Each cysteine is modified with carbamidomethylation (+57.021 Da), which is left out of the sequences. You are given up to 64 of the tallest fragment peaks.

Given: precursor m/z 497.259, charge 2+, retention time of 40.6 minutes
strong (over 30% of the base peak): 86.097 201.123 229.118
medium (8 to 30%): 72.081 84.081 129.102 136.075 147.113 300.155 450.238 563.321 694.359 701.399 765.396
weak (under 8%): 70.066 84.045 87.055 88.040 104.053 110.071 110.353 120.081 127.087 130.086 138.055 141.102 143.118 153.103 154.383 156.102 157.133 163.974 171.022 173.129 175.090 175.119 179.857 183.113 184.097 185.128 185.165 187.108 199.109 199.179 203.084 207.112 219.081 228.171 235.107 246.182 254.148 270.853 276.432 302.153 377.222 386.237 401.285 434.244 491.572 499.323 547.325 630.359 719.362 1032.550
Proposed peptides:
- DLAM[Oxidation]LGMVK 0.85
- DLAMLGM[Oxidation]VK 0.15
The site of the modification is ambiguous.
Mods: oxidation on M4 | Molecular formula: C42H76N10O13S2 | Calculated monoisotopic mass: 992.5035 Da | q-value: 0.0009 | Neutral mass: 992.503 Da
What each peak is (best match): Imm-V 72.081, Imm-K-NH3 84.081, Imm-L/I 86.097, a1 88.040, Imm-M 104.053, y1-H2O 129.102, y1-NH3 130.086, y1 147.113, internal LA-CO 157.133, internal LA 185.128, a2 201.123, internal AM[Oxidation] 219.081, y2-H2O 228.171, b2 229.118, y2 246.182, b3 300.155, internal LGM 302.153, y3 377.222, y4 434.244, y5 547.325, y6 694.359, y7-CH4SO 701.399, y7 765.396

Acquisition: The study's record names Anaerostipes caccae and Pseudoramibacter alactolyticus. Sample details: material: cells; time: mid-exponential phase. The proteins had been digested by trypsin. The instrument was Q Exactive, and the fragmentation method was HCD.